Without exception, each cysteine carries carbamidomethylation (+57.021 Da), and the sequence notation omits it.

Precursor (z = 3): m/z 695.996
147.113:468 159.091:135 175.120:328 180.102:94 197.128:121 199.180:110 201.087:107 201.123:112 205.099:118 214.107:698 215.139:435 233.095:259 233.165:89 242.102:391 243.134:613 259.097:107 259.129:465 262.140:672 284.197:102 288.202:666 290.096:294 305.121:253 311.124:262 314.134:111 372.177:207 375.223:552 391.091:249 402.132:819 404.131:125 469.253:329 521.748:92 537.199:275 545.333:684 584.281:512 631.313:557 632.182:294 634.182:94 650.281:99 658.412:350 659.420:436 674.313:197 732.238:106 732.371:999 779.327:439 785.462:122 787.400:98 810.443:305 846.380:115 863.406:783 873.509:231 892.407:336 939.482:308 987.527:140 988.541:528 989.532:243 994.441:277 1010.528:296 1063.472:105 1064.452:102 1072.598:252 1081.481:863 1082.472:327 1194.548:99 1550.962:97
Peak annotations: 175.120: y1 | 288.202: y2 | 631.313: y5 | 732.371: y6 | 863.406: y7 | 994.441: y8 | 1081.481: y9 | 1194.548: y10 | 243.134: b2 | 650.281: b5 | 779.327: b6 | 892.407: b7 | 846.380: y7-17 | 1063.472: y9-18 | 1064.452: y9-17 | 215.139: a2 | 372.177: int(EEL) | 537.199: int(EMFE)
Possible sequences:
* IEMFEELISMMTNNDLR: high
Order taken from the database: I1-E2, M3-E5, N13-D15

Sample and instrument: The sample is from Psylliodes chrysocephalus. Sample conditions: material: whole body, adult females (pool of 4). The protease here was trypsin. The instrument in this experiment was Q Exactive; ions were fragmented by HCD.